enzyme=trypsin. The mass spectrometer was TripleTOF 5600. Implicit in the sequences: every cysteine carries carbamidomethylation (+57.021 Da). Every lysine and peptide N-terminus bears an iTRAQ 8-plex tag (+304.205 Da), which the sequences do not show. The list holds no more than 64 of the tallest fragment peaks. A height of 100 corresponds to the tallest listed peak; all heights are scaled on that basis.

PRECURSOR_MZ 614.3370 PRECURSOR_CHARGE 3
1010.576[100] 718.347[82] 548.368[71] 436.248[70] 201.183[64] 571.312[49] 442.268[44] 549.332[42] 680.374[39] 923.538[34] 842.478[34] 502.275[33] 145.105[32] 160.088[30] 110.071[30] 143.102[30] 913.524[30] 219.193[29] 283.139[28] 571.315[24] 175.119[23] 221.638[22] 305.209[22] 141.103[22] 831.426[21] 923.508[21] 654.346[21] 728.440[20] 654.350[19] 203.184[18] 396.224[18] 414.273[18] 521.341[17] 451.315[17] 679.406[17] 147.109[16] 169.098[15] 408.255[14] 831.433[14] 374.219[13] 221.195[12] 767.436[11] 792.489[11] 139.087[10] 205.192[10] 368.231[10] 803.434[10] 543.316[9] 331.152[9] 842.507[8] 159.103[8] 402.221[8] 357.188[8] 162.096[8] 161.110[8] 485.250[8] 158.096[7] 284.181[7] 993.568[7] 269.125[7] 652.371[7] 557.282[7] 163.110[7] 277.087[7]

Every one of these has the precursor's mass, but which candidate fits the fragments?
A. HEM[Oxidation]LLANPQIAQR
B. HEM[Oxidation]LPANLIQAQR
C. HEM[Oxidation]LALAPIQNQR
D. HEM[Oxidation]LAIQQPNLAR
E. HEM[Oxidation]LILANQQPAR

B, that is, HEM[Oxidation]LPANLIQAQR. The counts of b and y ions that match are 8 for A, 13 for B, 7 for C, 7 for D and 8 for E.

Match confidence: almost certain
Marked peaks: 175.119 y1, 374.219 y3, 502.275 y4, 728.440 y6, 842.478 y7, 913.524 y8, 1010.576 y9, 442.268 b1, 221.638 b1(2+), 571.315 b2, 718.347 b3, 831.433 b4, 557.282 b7(2+), 357.188 y3-NH3, 485.250 y4-NH3, 654.350 b3-CH4SO, 767.436 b4-CH4SO, 414.273 a1, 543.316 a2, 803.434 a4, 283.139 int. PAN, 396.224 int. LPAN, 110.071 immonium H